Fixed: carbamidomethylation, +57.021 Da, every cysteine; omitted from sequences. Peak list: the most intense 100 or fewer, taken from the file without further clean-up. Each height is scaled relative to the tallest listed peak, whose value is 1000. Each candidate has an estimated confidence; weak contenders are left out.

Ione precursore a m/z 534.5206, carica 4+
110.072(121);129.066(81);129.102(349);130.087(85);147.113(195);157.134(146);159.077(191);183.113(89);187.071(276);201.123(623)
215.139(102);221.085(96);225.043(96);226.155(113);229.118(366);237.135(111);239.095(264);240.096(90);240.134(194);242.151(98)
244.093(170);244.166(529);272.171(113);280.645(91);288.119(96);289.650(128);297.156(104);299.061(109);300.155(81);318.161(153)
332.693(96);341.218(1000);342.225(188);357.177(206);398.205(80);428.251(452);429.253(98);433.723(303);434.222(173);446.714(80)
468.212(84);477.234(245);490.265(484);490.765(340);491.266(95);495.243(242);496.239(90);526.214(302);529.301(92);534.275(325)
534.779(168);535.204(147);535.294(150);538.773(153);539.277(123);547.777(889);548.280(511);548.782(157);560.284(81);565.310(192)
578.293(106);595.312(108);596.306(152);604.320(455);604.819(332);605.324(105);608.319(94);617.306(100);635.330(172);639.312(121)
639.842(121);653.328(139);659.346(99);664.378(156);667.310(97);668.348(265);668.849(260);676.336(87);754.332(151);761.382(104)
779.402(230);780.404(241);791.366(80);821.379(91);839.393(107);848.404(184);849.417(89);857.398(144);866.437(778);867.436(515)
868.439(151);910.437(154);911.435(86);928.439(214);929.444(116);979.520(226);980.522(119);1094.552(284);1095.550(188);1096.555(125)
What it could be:
  EKGPTTGEGALDLSDVHSPPK 0.99
Molecular formula: C91H147N25O34 | Cleavages seen: 14 of 20 | Precursor neutral mass: 2134.053 Da
Peak assignments: 110.072 imm(H), 129.066 int. GA, 129.102 y1-H2O, 130.087 y1-NH3, 147.113 y1, 159.077 int. TG, 183.113 int. LS-H2O, 187.071 int. GE, 201.123 int. LS, 226.155 y2-H2O, 229.118 int. LD, 240.134 b2-H2O, 242.151 int. GAL, 244.093 int. GEG, 244.166 y2, 288.119 int. TGE, 297.156 b3-H2O, 300.155 int. PTT, 332.693 y6 2+, 341.218 y3, 342.225 y3 13C, 357.177 int. GPTT, 428.251 y4, 429.253 y4 13C, 433.723 y8 2+, 434.222 y8 2+ 13C, 490.265 y9 2+, 490.765 y9 2+ 13C, 491.266 y9 2+ 13C2, 496.239 b5-NH3, 538.773 y10-H2O 2+, 539.277 y10-H2O 2+ 13C, 547.777 y10 2+, 548.280 y10 2+ 13C, 548.782 y10 2+ 13C2, 565.310 y5, 595.312 y11-H2O 2+, 596.306 b6-H2O, 604.320 y11 2+, 604.819 y11 2+ 13C, 605.324 y11 2+ 13C2, 639.842 y12 2+, 653.328 b7-H2O, 659.346 y13-H2O 2+, 664.378 y6, 668.348 y13 2+, 668.849 y13 2+ 13C, 761.382 y15 2+, 779.402 y7, 839.393 b9-H2O, 857.398 b9, 866.437 y8, 867.436 y8 13C, 868.439 y8 13C2, 928.439 b10, 929.444 b10 13C, 979.520 y9, 980.522 y9 13C, 1094.552 y10, 1095.550 y10 13C, 1096.555 y10 13C2
Looks chimeric with: HVNGSLGSGDM[+15.9949]DGLPK [z=3] - 237.135 b2, 529.301 y5, 608.319 b6, 676.336 y6, 791.366 y7

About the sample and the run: The sample under study is from Homo sapiens. The protease used was trypsin. Fragment ions were generated by HCD.